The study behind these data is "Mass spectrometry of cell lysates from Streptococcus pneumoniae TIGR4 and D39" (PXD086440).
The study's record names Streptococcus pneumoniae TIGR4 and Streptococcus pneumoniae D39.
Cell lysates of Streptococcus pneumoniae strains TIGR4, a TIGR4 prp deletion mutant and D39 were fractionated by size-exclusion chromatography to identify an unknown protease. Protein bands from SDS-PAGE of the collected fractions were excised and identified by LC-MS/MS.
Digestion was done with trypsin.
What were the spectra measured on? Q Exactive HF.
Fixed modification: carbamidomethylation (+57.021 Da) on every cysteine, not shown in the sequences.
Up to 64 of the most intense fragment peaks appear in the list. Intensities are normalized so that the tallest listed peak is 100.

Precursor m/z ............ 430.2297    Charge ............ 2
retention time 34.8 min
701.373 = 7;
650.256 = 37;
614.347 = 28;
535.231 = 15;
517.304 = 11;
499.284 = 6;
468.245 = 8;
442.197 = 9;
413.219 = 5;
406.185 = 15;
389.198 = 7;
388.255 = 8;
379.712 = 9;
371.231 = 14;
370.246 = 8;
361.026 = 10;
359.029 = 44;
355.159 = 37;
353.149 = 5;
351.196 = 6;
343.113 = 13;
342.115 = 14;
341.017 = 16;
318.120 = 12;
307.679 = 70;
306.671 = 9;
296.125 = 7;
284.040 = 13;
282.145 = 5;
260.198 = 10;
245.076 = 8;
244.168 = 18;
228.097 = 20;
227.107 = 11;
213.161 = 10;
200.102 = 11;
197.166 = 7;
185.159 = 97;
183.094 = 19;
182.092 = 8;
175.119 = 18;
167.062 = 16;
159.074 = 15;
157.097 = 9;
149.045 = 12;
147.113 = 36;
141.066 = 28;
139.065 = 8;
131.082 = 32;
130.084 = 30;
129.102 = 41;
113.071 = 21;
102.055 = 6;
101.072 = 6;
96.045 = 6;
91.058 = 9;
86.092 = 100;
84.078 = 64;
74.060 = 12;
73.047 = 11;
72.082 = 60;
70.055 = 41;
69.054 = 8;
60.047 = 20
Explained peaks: {"147.113": "y1+", "260.198": "y2+", "388.255": "y3+", "517.304": "y4+", "614.347": "y5+", "307.679": "y5++", "701.373": "y6+", "351.196": "y6++", "159.074": "b2+", "129.102": "y1-H2O+", "130.084": "y1-NH3+", "370.246": "y3-H2O+", "371.231": "y3-NH3+", "499.284": "y4-H2O+", "141.066": "b2-H2O+", "228.097": "b3-H2O+", "131.082": "a2+", "355.159": "internal PEQ", "468.245": "internal PEQI", "74.060": "imm T", "101.072": "imm Q", "102.055": "imm E"}
Suggested sequence: GTSPEQIK (confidence 0.99)
PTMs: none
Monoisotopic mass: 858.4447 Da
Intensity explained: 34%
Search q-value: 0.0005
Taxon: Streptococcus pneumoniae